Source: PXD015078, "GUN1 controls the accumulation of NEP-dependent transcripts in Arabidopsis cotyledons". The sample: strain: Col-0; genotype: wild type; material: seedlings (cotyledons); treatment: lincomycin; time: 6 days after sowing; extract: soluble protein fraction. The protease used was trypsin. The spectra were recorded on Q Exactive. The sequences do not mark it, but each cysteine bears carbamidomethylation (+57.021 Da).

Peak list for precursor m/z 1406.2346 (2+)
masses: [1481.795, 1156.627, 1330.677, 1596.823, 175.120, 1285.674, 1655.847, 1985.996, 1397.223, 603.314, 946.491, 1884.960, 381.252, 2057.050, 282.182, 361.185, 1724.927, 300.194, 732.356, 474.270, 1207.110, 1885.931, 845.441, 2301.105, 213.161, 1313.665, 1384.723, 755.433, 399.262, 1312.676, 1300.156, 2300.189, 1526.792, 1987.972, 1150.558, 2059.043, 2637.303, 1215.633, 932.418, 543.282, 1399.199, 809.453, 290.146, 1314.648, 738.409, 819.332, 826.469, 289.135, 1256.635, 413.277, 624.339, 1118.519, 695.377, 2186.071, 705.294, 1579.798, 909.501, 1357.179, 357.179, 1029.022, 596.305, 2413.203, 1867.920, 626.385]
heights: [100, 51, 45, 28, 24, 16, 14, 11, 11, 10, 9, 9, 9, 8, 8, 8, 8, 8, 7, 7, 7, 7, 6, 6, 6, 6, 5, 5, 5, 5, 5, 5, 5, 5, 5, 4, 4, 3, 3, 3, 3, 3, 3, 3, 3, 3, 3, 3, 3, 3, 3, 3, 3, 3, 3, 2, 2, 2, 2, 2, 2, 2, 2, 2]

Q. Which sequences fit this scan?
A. VLSVLNEATCKDPVEPLTLEEIADR
Confidence: 99%

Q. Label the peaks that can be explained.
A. 175.120 y1, 213.161 b2, 282.182 b3-H2O, 289.135 internal CK, 290.146 y2, 300.194 b3, 357.179 internal LNE, 361.185 y3, 381.252 b4-H2O, 399.262 b4, 413.277 internal LSVL, 474.270 y4, 603.314 y5, 626.385 b6, 732.356 y6, 738.409 b7-NH3, 755.433 b7, 809.453 b8-NH3, 826.469 b8, 845.441 y7, 909.501 b9-H2O, 946.491 y8, 1029.022 y18 2+, 1150.558 y20 2+, 1156.627 y10, 1207.110 y21 2+, 1215.633 b11, 1256.635 y22 2+, 1285.674 y11, 1300.156 y23 2+, 1312.676 b12-H2O, 1330.677 b12, 1384.723 y12, 1397.223 prec-H2O 2+, 1481.795 y13, 1526.792 b14, 1579.798 y14-NH3, 1596.823 y14, 1655.847 b15, 1724.927 y15, 1867.920 y16-NH3, 1884.960 y16, 1985.996 y17, 2057.050 y18, 2186.071 y19, 2413.203 y21

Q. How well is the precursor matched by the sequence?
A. The mass error is +6.2 ppm, as the calculated m/z is 1406.2259.

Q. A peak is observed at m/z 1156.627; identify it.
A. The signal at m/z 1156.627 corresponds to y10, namely the last 10 residues (PLTLEEIADR), charge 1+.

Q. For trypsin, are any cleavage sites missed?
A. Number missed: 1, directly after K11.

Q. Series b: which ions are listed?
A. b2, b3, b4, b6, b7, b8, b11, b12, b14 and b15.